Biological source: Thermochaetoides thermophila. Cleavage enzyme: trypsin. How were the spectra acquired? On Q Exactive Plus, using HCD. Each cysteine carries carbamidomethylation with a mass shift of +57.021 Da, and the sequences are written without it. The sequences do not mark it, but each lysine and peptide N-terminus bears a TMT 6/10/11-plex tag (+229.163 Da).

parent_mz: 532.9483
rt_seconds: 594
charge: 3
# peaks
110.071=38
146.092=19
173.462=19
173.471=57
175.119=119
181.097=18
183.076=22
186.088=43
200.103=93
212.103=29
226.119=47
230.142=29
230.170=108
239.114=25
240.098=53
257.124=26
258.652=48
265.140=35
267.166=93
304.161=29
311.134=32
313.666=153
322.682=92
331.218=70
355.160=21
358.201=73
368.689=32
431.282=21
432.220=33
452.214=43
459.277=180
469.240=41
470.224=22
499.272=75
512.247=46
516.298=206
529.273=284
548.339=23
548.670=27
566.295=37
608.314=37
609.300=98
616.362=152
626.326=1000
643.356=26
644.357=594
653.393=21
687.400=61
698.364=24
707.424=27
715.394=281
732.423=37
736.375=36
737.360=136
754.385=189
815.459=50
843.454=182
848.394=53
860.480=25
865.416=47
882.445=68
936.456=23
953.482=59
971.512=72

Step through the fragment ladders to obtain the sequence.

The 3+ precursor ion, m/z 532.9483, has neutral mass 1595.823 Da.

y series, C-terminal residue first, counted from water plus a proton (19.018):
y1 175.119: +156.101 = R
y2 304.161: +129.042 = E
y3 432.220: +128.059 = Q
y4 529.273: +97.053 = P
y5 626.326: +97.053 = P
y6 754.385: +128.059 = Q
y7 882.445: +128.060 = Q
y8 953.482: +71.037 = A
Step from the last y ion to MH+: 643.35 = a stretch that the mass alone does not identify

Take a proton (1.007) as the start and read the b series from the N-terminus:
b1 331.218: +330.211 = T with the terminal +229.16
b2 459.277: +128.059 = Q
b3 516.298: +57.021 = G
b4 644.357: +128.059 = Q
b5 715.394: +71.037 = A
b6 843.454: +128.060 = Q
b7 971.512: +128.058 = Q

Answer: the peptide is TQGQAQQPPQER, with calculated mass 1595.822 Da.

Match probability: 99%
Labelled peaks:
y1 175.119
y2 304.161
y3 432.220
y4 529.273
y4^2 265.140
y5 626.326
y5^2 313.666
y6 754.385
y7 882.445
y8 953.482
b1 331.218
b2 459.277
b3 516.298
b4 644.357
b5 715.394
b6 843.454
b7 971.512
y4-NH3 512.247
y5-H2O 608.314
y5-NH3 609.300
y6-H2O 736.375
y6-NH3 737.360
y6-H2O^2 368.689
y7-NH3 865.416
y8-NH3 936.456
b3-NH3 499.272
b5-NH3 698.364
a2 431.282
a4 616.362
a5 687.400
a6 815.459
internal QG 186.088
internal QA 200.103
internal QP 226.119
internal QQ 257.124
internal PQE 355.160
internal PPQE 452.214
intact tag 230.170